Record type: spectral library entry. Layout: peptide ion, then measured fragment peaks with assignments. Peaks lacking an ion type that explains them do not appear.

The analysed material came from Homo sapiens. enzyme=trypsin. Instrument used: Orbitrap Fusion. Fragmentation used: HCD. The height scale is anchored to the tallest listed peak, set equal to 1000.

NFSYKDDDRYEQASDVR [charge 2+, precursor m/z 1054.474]
'274.187' '1000' = y2
'1834.763' '816' = b15
'1045.955' '755' = precursor-NH3^2+
'1045.467' '363' = precursor-H2O^2+
'175.119' '226' = y1
'677.302' '141' = y11^2+
'1817.722' '122' = b15-NH3
'1123.544' '118' = y9
'870.355' '113' = b7
'985.395' '94' = b8
'619.783' '85' = y10^2+
'1238.555' '78' = y10
'967.419' '72' = b16^2+
'755.328' '69' = b6
'1353.583' '56' = y11
'675.333' '54' = y6
'1433.605' '45' = b11
'1742.733' '42' = y14-NH3
'1816.739' '42' = b15-H2O
'262.120' '41' = b2
'1141.486' '37' = b9
'804.380' '33' = y7
'331.138' '33' = b3-H2O
'880.391' '30' = y14^2+
Est. probability: 0.99

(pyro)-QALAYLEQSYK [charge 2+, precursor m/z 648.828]
'296.160' '1000' = b3
'767.391' '1000' = y6
'136.076' '908' = Imm-Y
'367.198' '834' = b4
'930.458' '767' = y7
'129.102' '613' = y1-H2O
'147.112' '543' = y1
'268.165' '312' = a3
'397.210' '271' = y3
'101.071' '263' = Imm-Q
'1001.494' '262' = y8
'525.268' '230' = y4
'310.176' '227' = y2
'130.086' '220' = y1-NH3
'102.055' '206' = Imm-E
'339.203' '193' = a4
'636.296' '167' = y5-H2O
'508.240' '166' = y4-NH3
'530.263' '115' = b5
'155.082' '103' = a2
'507.259' '95' = y4-H2O
Est. probability: 0.99

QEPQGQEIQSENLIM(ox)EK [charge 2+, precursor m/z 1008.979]
'880.429' '1000' = y15^2+
'848.430' '381' = y15-CH4SO^2+
'423.189' '370' = y3
'979.475' '308' = y8
'226.118' '291' = internal PQ
'1107.533' '289' = y9
'999.974' '273' = precursor-H2O^2+
'1534.741' '246' = y13
'1220.618' '230' = y10
'540.241' '221' = b5
'411.197' '217' = internal PQGQ
'1349.663' '202' = y11
'871.918' '158' = y15-NH3^2+
'1759.864' '152' = y15
'780.315' '143' = b7-NH3
'536.275' '141' = y4
'258.109' '131' = b2
'653.323' '120' = internal PQGQEI
'763.406' '119' = y6
'1470.747' '118' = y13-CH4SO
'1090.508' '116' = y9-NH3
'230.113' '102' = a2
'915.476' '100' = y8-CH4SO
'1156.627' '98' = y10-CH4SO
'1043.536' '94' = y9-CH4SO
'359.192' '89' = y3-CH4SO
'651.273' '89' = b6-NH3
'1285.661' '88' = y11-CH4SO
'523.213' '88' = b5-NH3
'283.139' '84' = internal PQG
'240.097' '74' = b2-H2O
'1695.861' '69' = y15-CH4SO
'649.359' '67' = y5
'147.113' '65' = y1
'871.429' '58' = y15-H2O^2+
'258.145' '58' = y2-H2O
'1464.671' '57' = b13-NH3
'276.156' '54' = y2
'522.229' '53' = b5-H2O
'1089.512' '52' = y9-H2O
'355.161' '47' = b3
'198.123' '47' = internal PQ-CO
'668.301' '47' = b6
'910.432' '46' = b8
'241.080' '42' = b2-NH3
'699.402' '41' = y6-CH4SO
'1463.667' '39' = b13-H2O
'779.334' '39' = b7-H2O
'466.197' '39' = b4-NH3
'472.277' '39' = y4-CH4SO
'1517.734' '33' = y13-H2O M+1
'1645.777' '33' = y14-NH3
'1516.731' '33' = y13-H2O
'337.152' '33' = b3-H2O
'831.900' '32' = y14^2+
'1577.759' '32' = b14-NH3
'822.892' '32' = y14-H2O^2+
'315.129' '31' = internal GQE
'465.211' '31' = b4-H2O
'1331.655' '31' = y11-H2O
'650.292' '30' = b6-H2O
'1413.714' '30' = y12-CH4SO
'1460.695' '29' = y12-NH3
Est. probability: 0.99